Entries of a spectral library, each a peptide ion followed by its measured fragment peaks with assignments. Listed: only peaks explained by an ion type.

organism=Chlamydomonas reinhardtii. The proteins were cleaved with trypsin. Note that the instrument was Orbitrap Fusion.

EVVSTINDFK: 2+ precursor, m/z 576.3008
mz:120.081 ab:1231 F immonium
mz:147.113 ab:912 y1+
mz:187.108 ab:1438 int. VS
mz:201.123 ab:9761 a2+
mz:211.108 ab:1710 b2-H2O+
mz:229.118 ab:2649 b2+
mz:294.181 ab:1970 y2+
mz:310.176 ab:1224 b3-H2O+
mz:343.160 ab:1037 int. IND
mz:523.251 ab:3074 y4+
mz:636.335 ab:4348 y5+
mz:737.383 ab:1597 y6+
mz:824.415 ab:10000 y7+
mz:923.483 ab:5264 y8+
mz:1022.553 ab:921 y9+
Confidence in the match: high